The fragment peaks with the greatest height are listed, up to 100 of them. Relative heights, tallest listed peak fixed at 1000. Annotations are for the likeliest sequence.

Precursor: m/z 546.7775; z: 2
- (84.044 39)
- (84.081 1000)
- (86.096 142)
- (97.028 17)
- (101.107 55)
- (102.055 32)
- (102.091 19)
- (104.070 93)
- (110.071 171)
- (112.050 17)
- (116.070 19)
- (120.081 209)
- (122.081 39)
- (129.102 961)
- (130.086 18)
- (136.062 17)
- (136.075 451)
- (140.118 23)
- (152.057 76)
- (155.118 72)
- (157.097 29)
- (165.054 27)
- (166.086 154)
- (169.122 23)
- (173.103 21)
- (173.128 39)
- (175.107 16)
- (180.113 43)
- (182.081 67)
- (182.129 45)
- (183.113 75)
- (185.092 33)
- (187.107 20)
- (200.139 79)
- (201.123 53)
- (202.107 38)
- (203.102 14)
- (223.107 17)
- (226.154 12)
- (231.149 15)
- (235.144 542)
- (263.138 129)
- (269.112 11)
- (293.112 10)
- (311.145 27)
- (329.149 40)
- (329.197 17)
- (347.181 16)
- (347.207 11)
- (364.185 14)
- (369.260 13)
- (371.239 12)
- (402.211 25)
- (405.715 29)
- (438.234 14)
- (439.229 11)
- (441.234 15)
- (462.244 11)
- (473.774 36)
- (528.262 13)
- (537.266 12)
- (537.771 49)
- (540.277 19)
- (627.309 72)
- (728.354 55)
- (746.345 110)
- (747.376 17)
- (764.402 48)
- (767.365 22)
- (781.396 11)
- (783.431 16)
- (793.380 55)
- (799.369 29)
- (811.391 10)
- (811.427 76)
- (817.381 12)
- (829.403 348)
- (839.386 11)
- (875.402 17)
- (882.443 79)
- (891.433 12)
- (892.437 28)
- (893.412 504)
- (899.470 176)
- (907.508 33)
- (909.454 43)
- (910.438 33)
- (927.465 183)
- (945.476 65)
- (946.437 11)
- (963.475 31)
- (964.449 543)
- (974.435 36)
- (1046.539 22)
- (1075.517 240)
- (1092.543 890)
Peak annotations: 84.081 is Imm-K-17 | 101.107 is a1 | 120.081 is Imm-F | 136.075 is Imm-Y | 166.086 is y1 | 182.129 is b2-18 | 183.113 is b2-17 | 200.139 is b2 | 329.149 is y2 | 329.197 is b3-18 | 347.207 is b3 | 462.244 is int. AFSR | 537.771 is precursor-18^2 | 746.345 is y6 | 747.376 is b7-17 | 764.402 is b7 | 875.402 is y7-18 | 893.412 is y7 | 899.470 is a8 | 909.454 is b8-18 | 910.438 is b8-17 | 927.465 is b8 | 946.437 is y8-18 | 964.449 is y8 | 1092.543 is precursor
Peptide call: KAFSRSSYF
Confidence in the match: 0.99
Elemental formula: C51H73N13O14
Precursor error: +0.4 ppm
Share of listed intensity explained: 52%
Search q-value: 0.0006
Neutral mass: 1091.540 Da
Residues the ladder does not order: S4-S7

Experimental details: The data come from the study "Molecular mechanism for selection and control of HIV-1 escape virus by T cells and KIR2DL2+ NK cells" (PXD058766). Species in the dataset: Homo sapiens and Human immunodeficiency virus 1. Experimental condition: strain: CD4.221-C*12:02; material: B lymphoblastoid cells; treatment: HIV-1 NL4-3 infection; genotype: virus wild type; time: 3 days post infection; extract: HLA class I peptides (W6/32 immunoprecipitation); fraction: odd fraction pool. The experiment did not involve protease digestion of the sample. The instrument used was Q Exactive HF.